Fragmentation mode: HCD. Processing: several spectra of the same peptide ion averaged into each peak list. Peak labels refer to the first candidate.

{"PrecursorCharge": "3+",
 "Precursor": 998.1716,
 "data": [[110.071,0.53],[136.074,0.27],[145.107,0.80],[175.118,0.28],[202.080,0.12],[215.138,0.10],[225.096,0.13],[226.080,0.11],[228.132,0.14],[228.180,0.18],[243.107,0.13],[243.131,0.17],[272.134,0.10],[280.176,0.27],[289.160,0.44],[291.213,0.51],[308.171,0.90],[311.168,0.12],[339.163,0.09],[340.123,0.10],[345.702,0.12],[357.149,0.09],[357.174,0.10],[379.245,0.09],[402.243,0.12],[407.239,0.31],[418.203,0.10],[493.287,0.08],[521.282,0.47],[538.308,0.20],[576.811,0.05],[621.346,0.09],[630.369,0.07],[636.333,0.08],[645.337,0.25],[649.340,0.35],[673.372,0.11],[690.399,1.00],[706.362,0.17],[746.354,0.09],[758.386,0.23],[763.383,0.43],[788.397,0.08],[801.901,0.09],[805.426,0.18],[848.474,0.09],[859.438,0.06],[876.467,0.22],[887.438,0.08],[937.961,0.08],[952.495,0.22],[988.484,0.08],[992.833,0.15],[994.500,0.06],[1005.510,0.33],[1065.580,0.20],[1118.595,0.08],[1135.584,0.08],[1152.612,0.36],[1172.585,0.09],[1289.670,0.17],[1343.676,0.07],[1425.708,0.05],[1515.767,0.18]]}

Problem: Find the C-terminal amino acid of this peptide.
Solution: Residue: arginine (R).

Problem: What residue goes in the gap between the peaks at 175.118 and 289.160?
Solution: Observed difference: 114.042. Matching residue: asparagine (N). Residue mass: 114.043.

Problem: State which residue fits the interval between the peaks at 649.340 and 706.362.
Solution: Subtraction gives 57.022, which matches the residue mass of glycine (G) (57.021).

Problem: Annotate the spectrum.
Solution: 110.07: immonium H; 136.07: immonium Y; 145.11: tag ion; 175.12: y1; 202.08: int(NS); 215.14: int(LT); 225.10: int(HS); 228.13: int(GGL); 243.11: int(NQ); 243.13: int(LE); 272.13: y2-NH3; 280.18: a1; 289.16: y2; 308.17: b1; 345.70: y4++; 357.15: int(NQGG); 357.17: int(GGLE); 379.25: a2; 402.24: int(K(itraq4)E); 407.24: b2; 418.20: y3; 493.29: a3; 521.28: b3; 576.81: y8++; 621.35: a4; 636.33: y9-H2O++; 645.34: y9++; 649.34: b4; 673.37: y4-NH3; 690.40: y4; 706.36: b5; 746.35: b6-NH3; 758.39: y11++; 763.38: b6; 788.40: y5-NH3; 801.90: y12++; 805.43: y5; 848.47: a7; 859.44: b7-NH3; 876.47: b7; 887.44: y14++; 937.96: y15++; 952.50: y6; 988.48: b8-NH3; 994.50: y16++; 1005.51: b8; 1065.58: y7; 1118.60: b9; 1135.58: y8-NH3; 1152.61: y8; 1172.59: y20++; 1289.67: y9; 1343.68: b22-H2O++; 1515.77: y11

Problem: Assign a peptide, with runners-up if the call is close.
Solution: {"(itraq4)-YVNQGGLELTGNSPEHSLFDK(itraq4)ENR": "99%"}

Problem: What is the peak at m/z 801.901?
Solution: Identity of m/z 801.901: y12++ - the last 12 residues (SPEHSLFDKENR), charge 2+.

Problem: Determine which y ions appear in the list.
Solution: y1, y2, y3, y4, y5, y6, y7, y8, y9, y11, y12, y14, y15, y16 and y20.